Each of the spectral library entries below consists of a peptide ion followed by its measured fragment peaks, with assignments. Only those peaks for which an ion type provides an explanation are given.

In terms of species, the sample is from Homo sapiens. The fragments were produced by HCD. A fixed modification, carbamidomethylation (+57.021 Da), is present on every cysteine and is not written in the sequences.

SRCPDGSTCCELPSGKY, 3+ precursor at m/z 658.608
133.042	25	C(cam) immonium
136.075	13	Y immonium
182.081	5	y1
186.122	11	internal GK
273.154	5	internal SGK
276.144	23	y5++
290.079	11	internal CE
310.174	6	y2
367.196	10	y3
370.207	30	internal PSGK
404.169	8	b3
422.170	10	b8-H2O++
450.106	5	internal CCE
454.229	11	y4
502.191	7	b9-H2O++
533.271	5	y5-H2O
551.280	100	y5
616.247	12	b5
655.728	8	b11++
664.363	19	y6
673.271	16	b6
742.290	8	b7-H2O
760.301	19	b7
793.402	13	y7
833.356	5	a8
843.334	11	b8-H2O
861.349	23	b8
953.436	23	y8
1021.380	15	b9
1113.460	11	y9
1310.453	19	b11
1423.537	9	b12
Probability: 99%